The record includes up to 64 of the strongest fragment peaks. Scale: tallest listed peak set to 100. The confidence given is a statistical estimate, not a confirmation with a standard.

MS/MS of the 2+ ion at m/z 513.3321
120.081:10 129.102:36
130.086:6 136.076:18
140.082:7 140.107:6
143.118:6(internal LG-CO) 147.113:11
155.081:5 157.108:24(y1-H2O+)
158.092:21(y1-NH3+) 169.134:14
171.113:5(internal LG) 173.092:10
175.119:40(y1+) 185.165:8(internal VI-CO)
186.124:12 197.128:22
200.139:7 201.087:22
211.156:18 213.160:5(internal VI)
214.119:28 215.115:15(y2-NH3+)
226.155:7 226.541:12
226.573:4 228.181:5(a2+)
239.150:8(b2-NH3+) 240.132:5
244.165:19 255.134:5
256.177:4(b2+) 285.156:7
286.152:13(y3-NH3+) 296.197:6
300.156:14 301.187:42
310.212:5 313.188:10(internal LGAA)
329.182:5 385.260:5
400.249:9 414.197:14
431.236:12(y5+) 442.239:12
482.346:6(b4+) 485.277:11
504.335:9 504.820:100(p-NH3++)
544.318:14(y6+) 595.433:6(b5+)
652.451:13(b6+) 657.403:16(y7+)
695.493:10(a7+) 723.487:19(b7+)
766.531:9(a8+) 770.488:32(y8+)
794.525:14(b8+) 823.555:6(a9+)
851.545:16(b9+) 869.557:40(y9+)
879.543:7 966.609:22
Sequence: RVIILGAAGR
Confidence: 0.99
Could also be: none close
Modifications: none
Calculated mass: 1024.6505 Da
Intensity explained: 51%
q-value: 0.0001
From protein: GTPase (Ferpe_0985, H9UC52)
Species: Fervidobacterium pennivorans
Observed mass: 1024.650 Da
Order not fixed by the main ion series: none

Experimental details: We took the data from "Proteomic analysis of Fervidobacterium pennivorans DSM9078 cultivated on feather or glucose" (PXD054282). Origin (species): Fervidobacterium pennivorans DSM 9078. Experimental condition: strain: DSM 9078; genome: CP003260. Digestion enzyme: trypsin. Mass spectrometer: Orbitrap Exploris 480.